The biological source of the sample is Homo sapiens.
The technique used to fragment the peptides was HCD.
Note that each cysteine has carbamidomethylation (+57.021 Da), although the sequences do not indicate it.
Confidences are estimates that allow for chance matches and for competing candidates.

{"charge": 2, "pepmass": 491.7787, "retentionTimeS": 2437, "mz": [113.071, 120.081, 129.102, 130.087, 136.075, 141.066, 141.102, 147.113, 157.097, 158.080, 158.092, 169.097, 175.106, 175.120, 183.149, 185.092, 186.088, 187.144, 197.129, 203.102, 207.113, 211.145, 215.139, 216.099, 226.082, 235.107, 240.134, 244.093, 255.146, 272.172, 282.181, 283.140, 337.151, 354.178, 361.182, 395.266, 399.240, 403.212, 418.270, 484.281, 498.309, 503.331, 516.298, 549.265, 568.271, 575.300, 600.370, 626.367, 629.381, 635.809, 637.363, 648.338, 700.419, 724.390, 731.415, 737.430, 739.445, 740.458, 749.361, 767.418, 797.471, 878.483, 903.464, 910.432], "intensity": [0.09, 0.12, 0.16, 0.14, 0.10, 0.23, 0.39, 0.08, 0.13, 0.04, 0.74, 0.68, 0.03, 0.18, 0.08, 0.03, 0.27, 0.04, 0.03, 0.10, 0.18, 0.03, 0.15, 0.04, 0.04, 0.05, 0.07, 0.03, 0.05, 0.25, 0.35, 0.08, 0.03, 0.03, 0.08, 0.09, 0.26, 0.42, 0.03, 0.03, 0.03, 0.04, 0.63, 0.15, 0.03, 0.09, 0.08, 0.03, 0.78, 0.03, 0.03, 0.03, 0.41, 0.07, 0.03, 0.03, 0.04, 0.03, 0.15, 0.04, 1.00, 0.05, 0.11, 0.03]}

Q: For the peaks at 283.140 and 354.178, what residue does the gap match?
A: gap=71.038; residue=alanine (A); residue mass=71.037

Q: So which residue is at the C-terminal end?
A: Residue: arginine (R).

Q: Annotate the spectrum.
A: 175.12: y1+, 272.17: y2+, 403.21: y3+, 516.30: y4+, 629.38: y5+, 700.42: y6+, 797.47: y7+, 399.24: y7++, 186.09: b2+, 283.14: b3+, 354.18: b4+, 337.15: b4-NH3+, 158.09: a2+, 255.15: a3+, 141.10: internal-AP-CO, 169.10: internal-AP, 240.13: internal-APA, 282.18: internal-PAL, 395.27: internal-PALL

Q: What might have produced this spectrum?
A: NAPALLMPR (0.99)

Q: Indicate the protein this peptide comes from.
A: Protocadherin alpha-3 (PCDHA3, Q9Y5H8), residues 561 to 569.

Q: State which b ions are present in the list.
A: b2, b3 and b4.

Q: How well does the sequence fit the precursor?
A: Theory gives m/z 491.7788; the error is then -0.1 ppm.